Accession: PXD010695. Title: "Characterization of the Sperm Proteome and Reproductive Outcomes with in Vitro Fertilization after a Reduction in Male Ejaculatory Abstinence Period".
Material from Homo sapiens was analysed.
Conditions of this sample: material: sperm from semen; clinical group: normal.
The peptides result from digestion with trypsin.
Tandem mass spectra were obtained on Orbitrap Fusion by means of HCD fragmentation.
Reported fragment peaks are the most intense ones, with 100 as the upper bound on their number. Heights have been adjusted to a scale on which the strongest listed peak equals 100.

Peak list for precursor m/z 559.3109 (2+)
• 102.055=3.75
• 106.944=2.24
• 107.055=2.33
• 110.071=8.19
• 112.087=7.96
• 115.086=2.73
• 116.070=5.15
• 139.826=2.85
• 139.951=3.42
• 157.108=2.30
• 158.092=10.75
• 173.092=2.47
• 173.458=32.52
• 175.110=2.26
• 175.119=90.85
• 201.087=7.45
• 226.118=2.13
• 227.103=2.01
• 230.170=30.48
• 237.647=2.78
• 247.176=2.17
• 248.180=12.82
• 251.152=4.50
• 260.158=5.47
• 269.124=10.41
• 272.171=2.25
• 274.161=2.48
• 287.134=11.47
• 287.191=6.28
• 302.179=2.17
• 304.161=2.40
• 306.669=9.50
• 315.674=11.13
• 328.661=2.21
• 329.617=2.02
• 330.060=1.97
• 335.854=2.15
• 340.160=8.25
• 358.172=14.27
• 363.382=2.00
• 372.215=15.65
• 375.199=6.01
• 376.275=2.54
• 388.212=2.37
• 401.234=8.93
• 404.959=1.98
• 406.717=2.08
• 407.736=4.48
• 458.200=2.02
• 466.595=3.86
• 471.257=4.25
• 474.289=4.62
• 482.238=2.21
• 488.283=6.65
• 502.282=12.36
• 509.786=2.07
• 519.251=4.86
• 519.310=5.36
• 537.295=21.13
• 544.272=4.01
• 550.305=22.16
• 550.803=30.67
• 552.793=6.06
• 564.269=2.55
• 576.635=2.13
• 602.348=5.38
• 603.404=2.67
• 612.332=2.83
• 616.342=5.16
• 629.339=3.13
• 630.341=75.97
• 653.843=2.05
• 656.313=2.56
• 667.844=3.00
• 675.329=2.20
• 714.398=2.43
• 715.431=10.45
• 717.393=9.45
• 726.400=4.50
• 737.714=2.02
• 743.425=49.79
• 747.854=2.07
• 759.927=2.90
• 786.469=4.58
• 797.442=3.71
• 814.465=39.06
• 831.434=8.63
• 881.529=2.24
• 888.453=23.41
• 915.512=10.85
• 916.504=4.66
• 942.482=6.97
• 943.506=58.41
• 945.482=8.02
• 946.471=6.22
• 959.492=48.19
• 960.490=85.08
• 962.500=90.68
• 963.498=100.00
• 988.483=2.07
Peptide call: [TMT6plex]-GNTQLAER
Match confidence: very high, 99%
Molecular formula: C43[13C]4H81N14[15N]O16
Monoisotopic mass: 1116.6090 Da
Precursor mass error: -1.6 ppm
Share of listed intensity explained: 47%
Cleavages seen: 7 of 7
Protein match: MYCBP-associated protein (MYCBPAP, Q8TBZ2)
Location: 196-203
Organism: Homo sapiens
Measured neutral mass: 1116.607 Da
Order not fixed by the main ion series: none
Labelled peaks: y1 at 175.12, y2 at 304.16, y3 at 375.20, y4 at 488.28, y5 at 616.34, y6 at 717.39, y7 at 831.43, b1 at 287.19, b2 at 401.23, b3 at 502.28, b4 at 630.34, b5 at 743.43, b6 at 814.47, b7 at 943.51, y1-H2O at 157.11, y1-NH3 at 158.09, y2-NH3 at 287.13, y3-NH3 at 358.17, y4-NH3 at 471.26, b4-H2O at 612.33, b5-NH3 at 726.40, b6-NH3 at 797.44, a3 at 474.29, a4 at 602.35, a5 at 715.43, a6 at 786.47, a7 at 915.51, prec-H2O++ at 550.31, prec-NH3++ at 550.80, int. AE-CO at 173.09, int. AE at 201.09, imm(E) at 102.06, imm(R-NH3) at 112.09, whole tag at 230.17